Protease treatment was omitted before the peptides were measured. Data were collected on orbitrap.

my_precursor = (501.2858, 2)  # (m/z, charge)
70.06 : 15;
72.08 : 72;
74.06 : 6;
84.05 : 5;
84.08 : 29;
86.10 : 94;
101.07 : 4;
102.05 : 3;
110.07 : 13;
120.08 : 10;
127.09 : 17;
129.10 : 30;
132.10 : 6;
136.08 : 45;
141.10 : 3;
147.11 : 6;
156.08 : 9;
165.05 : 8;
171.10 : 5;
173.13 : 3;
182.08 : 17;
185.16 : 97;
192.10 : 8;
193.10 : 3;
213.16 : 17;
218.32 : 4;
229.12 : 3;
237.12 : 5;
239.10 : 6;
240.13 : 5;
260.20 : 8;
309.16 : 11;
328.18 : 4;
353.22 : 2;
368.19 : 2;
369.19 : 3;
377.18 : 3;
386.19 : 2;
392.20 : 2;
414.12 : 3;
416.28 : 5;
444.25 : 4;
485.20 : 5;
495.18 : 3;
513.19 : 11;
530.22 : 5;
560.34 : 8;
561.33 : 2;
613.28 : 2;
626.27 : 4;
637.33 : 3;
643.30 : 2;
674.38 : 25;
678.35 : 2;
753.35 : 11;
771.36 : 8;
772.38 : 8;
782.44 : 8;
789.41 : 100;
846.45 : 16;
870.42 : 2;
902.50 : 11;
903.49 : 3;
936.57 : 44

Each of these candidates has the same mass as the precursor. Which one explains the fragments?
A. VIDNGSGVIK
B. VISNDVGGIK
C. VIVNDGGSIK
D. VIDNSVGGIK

A: VIDNGSGVIK. Count of matched b and y ions: 10 for A, 5 for B, 5 for C and 8 for D.

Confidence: 99%
What each peak is: {"72.08": "imm(V)", "84.08": "imm(K-NH3)", "86.10": "imm(L/I)", "129.10": "y1-H2O", "147.11": "y1", "185.16": "a2", "213.16": "b2", "229.12": "int ID", "260.20": "y2", "328.18": "b3", "416.28": "y4", "560.34": "y6", "626.27": "b7-NH3", "643.30": "b7", "674.38": "y7", "772.38": "y8-NH3", "789.41": "y8", "902.50": "y9"}